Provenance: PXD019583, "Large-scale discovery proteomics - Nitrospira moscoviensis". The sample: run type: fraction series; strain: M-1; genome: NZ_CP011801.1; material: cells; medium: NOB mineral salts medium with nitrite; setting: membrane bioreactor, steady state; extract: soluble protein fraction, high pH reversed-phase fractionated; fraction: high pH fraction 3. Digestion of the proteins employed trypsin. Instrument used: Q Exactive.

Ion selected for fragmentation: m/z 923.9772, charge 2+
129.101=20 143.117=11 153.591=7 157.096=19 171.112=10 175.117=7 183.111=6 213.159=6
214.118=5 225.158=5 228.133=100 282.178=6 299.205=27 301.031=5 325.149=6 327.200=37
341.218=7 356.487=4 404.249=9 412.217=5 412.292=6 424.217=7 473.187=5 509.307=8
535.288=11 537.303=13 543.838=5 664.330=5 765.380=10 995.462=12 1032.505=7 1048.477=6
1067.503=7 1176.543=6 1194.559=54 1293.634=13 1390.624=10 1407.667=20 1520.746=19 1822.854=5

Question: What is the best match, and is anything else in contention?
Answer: GVAVINVGAATETEMKEK
Match probability: 99%

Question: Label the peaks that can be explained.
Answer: 228.133 -> b3, 1194.559 -> y11, 327.200 -> b4, 299.205 -> a4, 1407.667 -> y13, 129.101 -> a2, 1520.746 -> y14, 157.096 -> b2, 537.303 -> b6-NH3, 1293.634 -> y12, 995.462 -> y8, 535.288 -> y4, 143.117 -> int VA-CO, 171.112 -> int VA, 765.380 -> y6, 404.249 -> y3, 213.159 -> int VI, 1176.543 -> y11-H2O, 214.118 -> int NV, 664.330 -> y5

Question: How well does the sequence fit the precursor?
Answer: The error is -5.8 ppm relative to the theoretical m/z of 923.9826.

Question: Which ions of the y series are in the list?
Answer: y3, y4, y5, y6, y8, y11, y12, y13 and y14.